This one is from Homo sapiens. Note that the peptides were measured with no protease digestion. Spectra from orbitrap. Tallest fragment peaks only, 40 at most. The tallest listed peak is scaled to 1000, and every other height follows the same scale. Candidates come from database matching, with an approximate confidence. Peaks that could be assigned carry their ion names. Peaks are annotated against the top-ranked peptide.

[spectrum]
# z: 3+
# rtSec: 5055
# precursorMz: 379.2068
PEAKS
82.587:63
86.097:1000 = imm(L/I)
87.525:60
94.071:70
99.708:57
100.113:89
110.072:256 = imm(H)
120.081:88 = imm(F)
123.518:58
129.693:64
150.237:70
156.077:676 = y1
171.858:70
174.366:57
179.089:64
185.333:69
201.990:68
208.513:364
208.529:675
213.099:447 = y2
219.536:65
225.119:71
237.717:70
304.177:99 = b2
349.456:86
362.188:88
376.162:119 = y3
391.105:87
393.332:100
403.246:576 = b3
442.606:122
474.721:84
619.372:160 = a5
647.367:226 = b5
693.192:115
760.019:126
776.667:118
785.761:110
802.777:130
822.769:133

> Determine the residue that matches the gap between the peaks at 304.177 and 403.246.
The spacing of 99.069 matches valine (V), whose residue mass is 99.068.

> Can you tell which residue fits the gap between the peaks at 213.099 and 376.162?
Peak-to-peak difference 163.063; matches tyrosine (Y), residue mass 163.063.

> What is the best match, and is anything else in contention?
FRVPFIYGH
Probability correct: 0.99

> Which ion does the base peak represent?
m/z 86.097 is assigned as imm(L/I), that is, the immonium ion of leucine or isoleucine.

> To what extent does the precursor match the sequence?
Compared with the calculated m/z (379.2064), the error amounts to +1.0 ppm.

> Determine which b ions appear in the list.
b2, b3 and b5.